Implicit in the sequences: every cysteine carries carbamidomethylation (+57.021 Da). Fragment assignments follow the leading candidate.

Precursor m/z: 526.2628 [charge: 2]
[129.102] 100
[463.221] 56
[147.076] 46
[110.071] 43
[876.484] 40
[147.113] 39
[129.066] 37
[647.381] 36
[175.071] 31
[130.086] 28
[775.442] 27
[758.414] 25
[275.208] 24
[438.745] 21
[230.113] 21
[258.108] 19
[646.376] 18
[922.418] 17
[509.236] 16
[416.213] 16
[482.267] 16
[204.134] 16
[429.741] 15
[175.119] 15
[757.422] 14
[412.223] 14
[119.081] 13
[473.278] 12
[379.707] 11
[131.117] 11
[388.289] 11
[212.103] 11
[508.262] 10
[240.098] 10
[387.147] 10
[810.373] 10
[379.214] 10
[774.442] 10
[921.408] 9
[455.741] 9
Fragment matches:
147.113: y1
204.134: y2
416.213: y4
810.373: y7
129.102: y1-H2O
130.086: y1-NH3
921.408: y8-NH3
110.071: imm. H
Ranking:
- LQEQHPDGK (very high, 99%)
Molecular formula: C44H70N14O16
Share of listed intensity explained: 29%
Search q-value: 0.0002
Protein's organism: Mus musculus

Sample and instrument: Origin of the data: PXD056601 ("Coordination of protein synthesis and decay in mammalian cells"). The analysed material came from Mus musculus. Digested with trypsin. Instrument: Orbitrap Exploris 480, HCD.